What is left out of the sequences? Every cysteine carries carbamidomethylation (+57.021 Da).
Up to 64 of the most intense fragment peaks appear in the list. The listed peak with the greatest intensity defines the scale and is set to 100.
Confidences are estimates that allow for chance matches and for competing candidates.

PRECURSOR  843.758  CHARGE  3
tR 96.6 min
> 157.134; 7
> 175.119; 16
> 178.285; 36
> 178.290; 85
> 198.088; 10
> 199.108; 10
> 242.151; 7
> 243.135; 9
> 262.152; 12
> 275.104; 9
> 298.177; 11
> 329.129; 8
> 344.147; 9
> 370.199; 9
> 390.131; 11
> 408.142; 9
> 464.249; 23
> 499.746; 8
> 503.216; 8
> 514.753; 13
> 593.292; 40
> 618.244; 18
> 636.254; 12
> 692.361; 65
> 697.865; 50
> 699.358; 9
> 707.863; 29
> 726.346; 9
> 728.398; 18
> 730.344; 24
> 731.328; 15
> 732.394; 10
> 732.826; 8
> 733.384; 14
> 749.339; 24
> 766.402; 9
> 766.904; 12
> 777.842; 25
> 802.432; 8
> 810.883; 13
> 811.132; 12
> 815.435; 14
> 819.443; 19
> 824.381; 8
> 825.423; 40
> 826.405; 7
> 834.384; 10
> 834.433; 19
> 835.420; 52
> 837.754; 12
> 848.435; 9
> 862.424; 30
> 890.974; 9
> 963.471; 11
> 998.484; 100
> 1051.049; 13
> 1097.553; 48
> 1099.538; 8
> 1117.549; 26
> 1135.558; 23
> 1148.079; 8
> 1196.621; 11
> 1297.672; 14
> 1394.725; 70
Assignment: EYDLDLITTAPTVVYE[Methyl]VETTSR (0.90)
Modified residues: methylation on E16; Chemical formula: C112H177N25O41; Share of listed intensity explained: 65%; Bonds covered: 17 of 21; Protein match: Elongation factor 4 (lepA, P60787); Position in protein: 358-379; Stretches of unproven order: E1-D3, L4-D5
Matched peaks:
y8	998.48
y12	1394.73
y6	692.36
y7	835.42
y12 2+	697.87
y9	1097.55
y15-H2O 2+	825.42
y5	593.29
b7	862.42
b10-H2O	1117.55
b6	749.34
b10	1135.56
y4	464.25
y15 2+	834.43
b5-H2O	618.24
y1	175.12
b6-H2O	731.33
y13 2+	733.38
y11	1297.67
precursor-H2O 3+	837.75
b5	636.25
y2	262.15
y10	1196.62
b3-H2O	390.13
internal PTV	298.18
b8	963.47
internal PT	199.11
internal E[Methyl]V	243.14
b2-H2O	275.10
internal DLD	344.15
y16 2+	890.97
b3	408.14
y8 2+	499.75
b4-H2O	503.22

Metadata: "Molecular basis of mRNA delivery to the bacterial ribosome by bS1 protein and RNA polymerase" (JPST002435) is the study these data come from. The sample material stems from Escherichia coli. Experimental condition: fraction: peptide SEC fraction 7. Enzyme used for proteolysis: trypsin. Instrument: Orbitrap Fusion Lumos (fragmentation by HCD).